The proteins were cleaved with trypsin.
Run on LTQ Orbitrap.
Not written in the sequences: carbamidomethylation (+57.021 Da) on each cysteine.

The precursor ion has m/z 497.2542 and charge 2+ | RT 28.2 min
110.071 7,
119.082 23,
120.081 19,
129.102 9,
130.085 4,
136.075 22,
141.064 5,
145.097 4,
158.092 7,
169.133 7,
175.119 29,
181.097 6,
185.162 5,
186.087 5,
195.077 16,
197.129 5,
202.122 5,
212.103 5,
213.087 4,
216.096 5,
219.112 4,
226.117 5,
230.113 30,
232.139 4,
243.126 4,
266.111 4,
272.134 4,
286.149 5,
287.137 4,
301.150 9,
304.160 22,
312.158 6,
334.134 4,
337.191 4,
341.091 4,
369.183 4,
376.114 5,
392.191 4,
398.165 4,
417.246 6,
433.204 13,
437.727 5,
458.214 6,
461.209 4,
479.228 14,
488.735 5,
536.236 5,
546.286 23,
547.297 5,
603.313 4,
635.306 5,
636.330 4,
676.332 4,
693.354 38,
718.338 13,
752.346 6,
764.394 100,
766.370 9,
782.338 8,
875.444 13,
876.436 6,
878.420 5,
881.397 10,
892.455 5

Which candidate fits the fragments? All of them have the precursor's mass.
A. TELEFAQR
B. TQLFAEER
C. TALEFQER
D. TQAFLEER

Answer: D
In terms of matched b and y ions, the counts are 2 for A, 6 for B, 3 for C and 9 for D.

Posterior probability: 99%
Peak identities: y6 764.394; y5 693.354; b2 230.113; y1 175.119; y4 546.286; y2 304.160; immonium F 120.081; y3 433.204; b3 301.150; y1-NH3 158.092; b2-H2O 212.103; y7 892.455; parent-NH3^2+ 488.735; y7-H2O^2+ 437.727; y2-H2O 286.149; int AF 219.112; y2-NH3 287.137; y5-NH3 676.332; b2-NH3 213.087